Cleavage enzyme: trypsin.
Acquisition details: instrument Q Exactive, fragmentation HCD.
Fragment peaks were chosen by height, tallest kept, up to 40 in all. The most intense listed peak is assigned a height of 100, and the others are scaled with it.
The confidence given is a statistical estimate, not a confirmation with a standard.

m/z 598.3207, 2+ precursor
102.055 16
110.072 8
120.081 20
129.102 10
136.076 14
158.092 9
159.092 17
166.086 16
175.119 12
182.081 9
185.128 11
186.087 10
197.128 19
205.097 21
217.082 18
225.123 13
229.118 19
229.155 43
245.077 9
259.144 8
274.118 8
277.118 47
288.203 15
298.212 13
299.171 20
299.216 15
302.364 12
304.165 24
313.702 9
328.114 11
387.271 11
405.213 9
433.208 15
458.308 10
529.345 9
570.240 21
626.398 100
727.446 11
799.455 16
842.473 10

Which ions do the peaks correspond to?
175.119 y1, 288.203 y2, 387.271 y3, 458.308 y4, 529.345 y5, 626.398 y6, 313.702 y6^2, 727.446 y7, 842.473 y8, 225.123 b2, 570.240 b5, 158.092 y1-17, 197.128 a2, 102.055 imm(E)

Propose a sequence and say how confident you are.
(pyro)-QLEDTPAAVLR (confidence 99%)

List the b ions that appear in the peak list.
b2 and b5.